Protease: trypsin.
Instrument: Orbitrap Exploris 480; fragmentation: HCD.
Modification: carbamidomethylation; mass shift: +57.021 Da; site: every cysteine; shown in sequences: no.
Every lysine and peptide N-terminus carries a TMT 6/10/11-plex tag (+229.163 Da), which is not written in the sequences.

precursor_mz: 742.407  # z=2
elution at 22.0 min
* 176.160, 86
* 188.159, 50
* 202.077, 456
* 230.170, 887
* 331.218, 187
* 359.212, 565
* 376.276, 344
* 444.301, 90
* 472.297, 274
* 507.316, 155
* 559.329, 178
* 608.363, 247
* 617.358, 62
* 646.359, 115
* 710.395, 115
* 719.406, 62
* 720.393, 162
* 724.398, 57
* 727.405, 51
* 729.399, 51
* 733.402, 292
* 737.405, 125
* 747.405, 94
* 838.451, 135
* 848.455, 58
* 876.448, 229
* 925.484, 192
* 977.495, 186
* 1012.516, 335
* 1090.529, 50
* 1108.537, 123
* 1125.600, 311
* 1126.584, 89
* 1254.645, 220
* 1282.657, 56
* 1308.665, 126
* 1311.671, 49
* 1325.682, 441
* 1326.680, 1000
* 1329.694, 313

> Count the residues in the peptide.
Length: 9 residues.

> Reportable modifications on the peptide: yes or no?
No, nothing to report.

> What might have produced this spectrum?
ELSSTETMK (99%)

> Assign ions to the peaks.
230.170 -> intact tag; 331.218 -> a1; 359.212 -> b1; 376.276 -> y1; 444.301 -> a2; 472.297 -> b2; 507.316 -> y2; 559.329 -> b3; 608.363 -> y3; 646.359 -> b4; 729.399 -> b5-H2O; 733.402 -> prec-H2O++; 737.405 -> y4; 747.405 -> b5; 838.451 -> y5; 848.455 -> a6; 876.448 -> b6; 925.484 -> y6; 977.495 -> b7; 1012.516 -> y7; 1090.529 -> b8-H2O; 1108.537 -> b8; 1125.600 -> y8

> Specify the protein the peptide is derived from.
DNA-directed RNA polymerase subunit beta' (rpoC, A0A1Z3W9B4, Chryseobacterium indologenes), residues 530 to 538.